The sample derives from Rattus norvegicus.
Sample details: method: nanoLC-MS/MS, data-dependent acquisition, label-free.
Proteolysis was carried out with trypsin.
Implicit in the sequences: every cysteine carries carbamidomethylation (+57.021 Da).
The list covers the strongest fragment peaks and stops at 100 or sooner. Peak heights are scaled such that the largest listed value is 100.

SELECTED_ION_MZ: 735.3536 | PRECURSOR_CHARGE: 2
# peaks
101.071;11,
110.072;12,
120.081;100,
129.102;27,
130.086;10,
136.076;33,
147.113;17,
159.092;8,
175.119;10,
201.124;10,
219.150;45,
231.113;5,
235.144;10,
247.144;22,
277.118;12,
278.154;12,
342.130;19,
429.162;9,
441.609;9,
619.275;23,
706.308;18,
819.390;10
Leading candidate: VFEFQLSPEDMK
ID confidence: 99%
Molecular formula: C67H100N14O21S; Precursor mass error: +1.2 ppm; Explained intensity: 80%; Cleavages seen: 6 of 11; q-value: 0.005; Precursor neutral mass: 1468.693 Da; Order not fixed by the main ion series: V1-F2, E3-Q5, P8-D10
Ion assignments: 101.071 imm. Q; 120.081 imm. F; 129.102 y(1)-H2O; 130.086 y(1)-NH3; 147.113 y(1); 201.124 internal-LS; 219.150 a(2); 247.144 b(2); 277.118 internal-FE; 278.154 y(2); 342.130 internal-PED; 429.162 internal-SPED; 619.275 y(5); 706.308 y(6); 819.390 y(7)